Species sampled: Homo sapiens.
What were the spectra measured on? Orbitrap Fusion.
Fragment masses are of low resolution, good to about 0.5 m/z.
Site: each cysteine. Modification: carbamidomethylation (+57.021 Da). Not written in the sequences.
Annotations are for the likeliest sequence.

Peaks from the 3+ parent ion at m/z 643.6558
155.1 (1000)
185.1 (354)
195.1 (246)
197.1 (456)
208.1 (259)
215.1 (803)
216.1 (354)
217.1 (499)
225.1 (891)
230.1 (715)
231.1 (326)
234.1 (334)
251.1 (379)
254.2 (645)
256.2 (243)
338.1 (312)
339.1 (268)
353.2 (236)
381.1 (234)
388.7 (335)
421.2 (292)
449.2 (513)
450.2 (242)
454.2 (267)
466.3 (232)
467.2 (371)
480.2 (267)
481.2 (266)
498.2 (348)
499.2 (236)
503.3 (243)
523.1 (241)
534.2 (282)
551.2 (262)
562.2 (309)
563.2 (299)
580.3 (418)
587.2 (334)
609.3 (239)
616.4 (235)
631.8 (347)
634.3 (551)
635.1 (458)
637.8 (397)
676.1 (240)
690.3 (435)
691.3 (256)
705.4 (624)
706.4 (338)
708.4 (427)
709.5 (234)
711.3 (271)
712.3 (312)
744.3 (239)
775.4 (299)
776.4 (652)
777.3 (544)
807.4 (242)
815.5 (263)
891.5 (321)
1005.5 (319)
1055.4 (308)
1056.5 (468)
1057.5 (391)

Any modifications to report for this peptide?
Yes, modified as follows: a heavy SILAC label on K13 and a heavy SILAC label on K17.

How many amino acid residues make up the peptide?
The peptide has 17 residues.

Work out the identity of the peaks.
[(155.1, "y1 +K(+8)"), (254.2, "y2 +V"), (498.2, "y4 +DE"), (634.3, "y5 +K(+8)"), (705.4, "y6 +A"), (353.2, "y6^2+"), (776.4, "y7 +A"), (388.7, "y7^2+"), (891.5, "y8 +D"), (1005.5, "y9 +N"), (503.3, "y9^2+"), (534.2, "y14^3+"), (467.2, "b4"), (234.1, "b4^2+"), (580.3, "b5 +L"), (708.4, "b6 +Q"), (480.2, "y4-H2O"), (616.4, "y5-H2O"), (449.2, "b4-H2O"), (690.3, "b6-H2O"), (215.1, "a2"), (637.8, "precursor-H2O^3+"), (706.4, "y6 M+1"), (709.5, "b6 M+1")]

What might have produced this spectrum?
ELSHLQSENDAAK(+8)DEVK(+8) - 99%

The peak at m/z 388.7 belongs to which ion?
The peak at m/z 388.7 is assigned to y7^2+, which represents the last 7 residues (AAKDEVK), charge 2+.